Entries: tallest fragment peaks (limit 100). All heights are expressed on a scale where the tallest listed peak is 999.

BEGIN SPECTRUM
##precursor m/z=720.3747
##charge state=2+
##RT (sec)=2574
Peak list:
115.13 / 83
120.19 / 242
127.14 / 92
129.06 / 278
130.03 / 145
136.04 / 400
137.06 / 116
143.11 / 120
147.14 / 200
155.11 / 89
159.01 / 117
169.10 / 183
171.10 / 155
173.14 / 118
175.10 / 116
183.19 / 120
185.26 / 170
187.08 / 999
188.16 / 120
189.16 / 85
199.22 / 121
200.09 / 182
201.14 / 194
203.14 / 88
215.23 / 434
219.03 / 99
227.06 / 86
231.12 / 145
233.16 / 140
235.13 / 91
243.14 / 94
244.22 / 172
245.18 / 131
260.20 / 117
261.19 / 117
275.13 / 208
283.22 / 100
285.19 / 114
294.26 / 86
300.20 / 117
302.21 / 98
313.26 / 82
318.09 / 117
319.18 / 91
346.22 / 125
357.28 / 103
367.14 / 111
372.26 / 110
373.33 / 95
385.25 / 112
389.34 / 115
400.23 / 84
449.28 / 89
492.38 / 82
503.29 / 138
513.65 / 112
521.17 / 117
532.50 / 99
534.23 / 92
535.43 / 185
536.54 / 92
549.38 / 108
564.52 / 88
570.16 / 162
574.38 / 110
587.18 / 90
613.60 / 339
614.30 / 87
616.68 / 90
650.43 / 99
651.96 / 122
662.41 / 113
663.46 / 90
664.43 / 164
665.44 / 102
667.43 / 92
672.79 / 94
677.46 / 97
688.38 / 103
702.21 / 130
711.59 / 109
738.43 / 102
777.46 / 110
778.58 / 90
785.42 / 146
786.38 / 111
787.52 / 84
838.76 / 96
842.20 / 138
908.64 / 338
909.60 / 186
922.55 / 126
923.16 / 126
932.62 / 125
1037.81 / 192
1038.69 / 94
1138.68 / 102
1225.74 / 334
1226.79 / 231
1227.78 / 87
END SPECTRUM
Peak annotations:
- y1 +K, 147.14
- y2 +K, 275.13
- y4 +FL, 535.43
- y5 +E, 664.43
- y6 +I, 777.46
- y6++, 389.34
- y7 +M, 908.64
- y9 +TE, 1138.68
- y10 +S, 1225.74
- y10++, 613.60
- b2 +DV, 215.23
- b3 +S, 302.21
- b4-H2O, 385.25
- a2, 187.08
- precursor-H2O++, 711.59
- imm. F, 120.19
- y7 isotope, 909.60
- y10 isotope, 1226.79
Best match: DVSTEMIEFLKK 99%
Formula: C64H106N14O21S
Calculated mass: 1438.7378 Da
Error: -2.0 ppm
Cleavages seen: 8 of 11
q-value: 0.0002
From protein: Chaperone protein HtpG (htpG, P57555)
Residues: 503-514
Neutral mass: 1438.735 Da
Order not fixed by the main ion series: D1-V2, T4-E5, F9-L10

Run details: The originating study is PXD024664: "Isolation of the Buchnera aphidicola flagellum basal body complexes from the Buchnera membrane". The sample comes from Buchnera aphidicola str. APS (Acyrthosiphon pisum). Sample conditions: strain: APS (symbiont of Acyrthosiphon pisum); material: Buchnera cells isolated from pea aphids; host: Acyrthosiphon pisum line LSR1, 4th instar. The protease used was trypsin. Acquired on Orbitrap Fusion. Fragment tolerance: 0.5 m/z.